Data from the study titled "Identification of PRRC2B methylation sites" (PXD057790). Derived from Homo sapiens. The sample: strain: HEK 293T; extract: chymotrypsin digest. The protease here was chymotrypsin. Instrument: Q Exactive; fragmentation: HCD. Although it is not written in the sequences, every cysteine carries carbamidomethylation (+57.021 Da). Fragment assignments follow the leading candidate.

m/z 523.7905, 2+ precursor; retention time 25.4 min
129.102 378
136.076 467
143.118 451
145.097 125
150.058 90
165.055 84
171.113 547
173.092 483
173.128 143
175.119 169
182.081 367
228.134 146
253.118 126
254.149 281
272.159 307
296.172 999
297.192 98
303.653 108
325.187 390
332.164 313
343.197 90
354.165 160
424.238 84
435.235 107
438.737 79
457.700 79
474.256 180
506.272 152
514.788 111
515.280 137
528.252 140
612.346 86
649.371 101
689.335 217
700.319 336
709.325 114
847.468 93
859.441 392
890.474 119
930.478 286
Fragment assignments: imm Y = 136.08; a2 = 143.12; b2 = 171.11; y1 = 175.12; b3 = 228.13; y4^2+ = 296.17; y3 = 435.24; y7^2+ = 438.74; y8^2+ = 474.26; precursor-18^2+ = 514.79; precursor-17^2+ = 515.28; b6 = 612.35; y5-17 = 689.34; y7-17 = 859.44; y8-17 = 930.48
Best candidate: VAGIDRYPR
Conf.: 0.99
Modifications: none
Elemental formula: C46H75N15O13
Share of listed intensity explained: 48%
Protein's organism: Homo sapiens